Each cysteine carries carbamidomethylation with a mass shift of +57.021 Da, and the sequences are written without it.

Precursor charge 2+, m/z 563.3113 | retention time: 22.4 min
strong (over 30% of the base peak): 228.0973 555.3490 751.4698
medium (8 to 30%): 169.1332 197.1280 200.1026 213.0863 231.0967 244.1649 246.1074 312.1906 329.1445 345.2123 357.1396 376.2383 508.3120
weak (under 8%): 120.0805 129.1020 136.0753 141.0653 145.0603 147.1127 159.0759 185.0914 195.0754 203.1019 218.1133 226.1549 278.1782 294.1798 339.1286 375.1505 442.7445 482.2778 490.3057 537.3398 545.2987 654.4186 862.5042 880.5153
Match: SGTEPVPITPK, very strong
Elemental formula: C50H84N12O17
Calculated mass: 1124.6077 Da
Matched intensity: 90%
Bonds covered: 8 of 10
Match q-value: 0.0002
Source protein: Dipeptidyl peptidase family member 6 (dpf-6, A0A2B4SLC3)
Measured neutral mass: 1124.608 Da
Marked peaks: y1-H2O at 129.1020; internal GT-H2O at 141.0653; b2 at 145.0603; y1 at 147.1127; internal GT at 159.0759; internal PV-CO at 169.1332; internal PV at 197.1280; internal TE-CO at 203.1019; internal TE-H2O at 213.0863; a3 at 218.1133; y2-H2O at 226.1549; b3-H2O at 228.0973; internal TE at 231.0967; y2 at 244.1649; b3 at 246.1074; y5 2+ at 278.1782; internal PVP at 294.1798; internal PIT at 312.1906; y3 at 345.2123; b4-H2O at 357.1396; b4 at 375.1505; y7 2+ at 376.2383; y9-H2O 2+ at 482.2778; internal PVPIT at 508.3120; y5-H2O at 537.3398; y5 at 555.3490; y6 at 654.4186; y7 at 751.4698; y8-H2O at 862.5042; y8 at 880.5153

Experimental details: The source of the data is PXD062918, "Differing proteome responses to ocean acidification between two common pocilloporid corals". Organism of origin: Stylophora pistillata. The study asks how two pocilloporid corals, Stylophora pistillata and Pocillopora damicornis, adjust their proteomes to ocean acidification. Colonies were kept for about two months in seawater at control (~480 ppm), moderate (~940 ppm) or high (~2800 ppm) pCO2, and whole-body tissue was analysed by label-free quantitative proteomics with three or more replicates per species and treatment. The sample: material: whole body tissue; treatment: seawater pCO2 ~940 ppm; time: 62 days; medium: seawater at 28 C; method: Q Exactive HF, label-free. The proteins had been digested by trypsin. Fragmentation mode: HCD.